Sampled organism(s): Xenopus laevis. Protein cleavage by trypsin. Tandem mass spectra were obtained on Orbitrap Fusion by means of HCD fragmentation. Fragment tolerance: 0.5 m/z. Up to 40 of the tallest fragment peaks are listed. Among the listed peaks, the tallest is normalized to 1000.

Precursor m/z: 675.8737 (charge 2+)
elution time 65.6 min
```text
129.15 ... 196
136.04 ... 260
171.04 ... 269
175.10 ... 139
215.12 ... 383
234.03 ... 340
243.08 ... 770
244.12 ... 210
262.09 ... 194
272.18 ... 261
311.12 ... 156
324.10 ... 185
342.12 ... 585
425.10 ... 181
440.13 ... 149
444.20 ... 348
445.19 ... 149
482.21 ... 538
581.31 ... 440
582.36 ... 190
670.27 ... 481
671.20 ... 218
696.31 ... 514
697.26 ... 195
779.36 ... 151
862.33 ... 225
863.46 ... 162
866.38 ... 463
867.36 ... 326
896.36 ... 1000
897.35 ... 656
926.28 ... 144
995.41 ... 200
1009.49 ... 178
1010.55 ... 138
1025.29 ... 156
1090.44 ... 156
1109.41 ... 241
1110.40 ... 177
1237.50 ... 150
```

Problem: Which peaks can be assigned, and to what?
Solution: b2+ (171.04), y1+ (175.10), y2+ (272.18), y4+ (482.21), y5+ (581.31), y5+ iso1 (582.36), y6+ (696.31), y6+ iso1 (697.26), y8+ (866.38), y8+ iso1 (867.36), y9+ (995.41), y10+ (1109.41), y10+ iso1 (1110.40), y12+ (1237.50)

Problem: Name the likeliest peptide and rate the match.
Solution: IGANEGIDVPIPR, very high, 99%

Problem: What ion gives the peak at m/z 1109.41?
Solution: The ion y10+ gives the peak at m/z 1109.41; it corresponds to the last 10 residues (NEGIDVPIPR), charge 1+.

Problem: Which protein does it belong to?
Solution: Far upstream element-binding protein 1 (fubp1.S, A0A8J0V8K7), residues 260 to 272 (shared; other genes: 1).

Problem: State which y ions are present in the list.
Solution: y1, y2, y4, y5, y6, y8, y9, y10 and y12.

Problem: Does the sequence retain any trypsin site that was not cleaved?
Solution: It has none.